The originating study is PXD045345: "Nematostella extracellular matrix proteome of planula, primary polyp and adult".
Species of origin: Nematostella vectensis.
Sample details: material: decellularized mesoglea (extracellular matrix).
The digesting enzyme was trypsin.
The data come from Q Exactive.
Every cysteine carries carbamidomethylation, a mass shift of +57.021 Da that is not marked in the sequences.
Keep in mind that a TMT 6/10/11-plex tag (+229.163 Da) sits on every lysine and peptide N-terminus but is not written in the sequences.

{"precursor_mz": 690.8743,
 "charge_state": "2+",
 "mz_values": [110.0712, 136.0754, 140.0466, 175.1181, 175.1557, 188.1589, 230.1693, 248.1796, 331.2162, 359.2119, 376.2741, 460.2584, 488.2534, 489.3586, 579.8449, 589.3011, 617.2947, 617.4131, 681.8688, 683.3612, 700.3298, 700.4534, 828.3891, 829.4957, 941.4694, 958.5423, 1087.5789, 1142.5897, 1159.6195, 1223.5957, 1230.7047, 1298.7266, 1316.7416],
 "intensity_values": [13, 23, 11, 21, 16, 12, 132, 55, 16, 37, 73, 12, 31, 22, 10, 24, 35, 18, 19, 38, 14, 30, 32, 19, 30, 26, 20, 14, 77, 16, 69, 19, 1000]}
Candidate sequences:
1. EEEM(ox)QIK (prob. 90%)
Modifications: oxidation on M4
Theoretical neutral mass: 1379.7372 Da
Precursor error: -2.3 ppm
Share of listed intensity explained: 29%
Backbone bonds with an ion: 6 of 6
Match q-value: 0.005
Organism: Nematostella vectensis
Neutral mass: 1379.734 Da
Residues whose order the peaks leave open: none
Ions assigned: 230.1693 intact tag, 331.2162 a(1), 359.2119 b(1), 376.2741 y(1), 460.2584 a(2), 488.2534 b(2), 489.3586 y(2), 589.3011 a(3), 617.2947 b(3), 617.4131 y(3), 681.8688 parent-H2O²⁺, 700.3298 b(4)-CH4SO, 700.4534 y(4)-CH4SO, 828.3891 b(5)-CH4SO, 829.4957 y(5)-CH4SO, 941.4694 b(6)-CH4SO, 958.5423 y(6)-CH4SO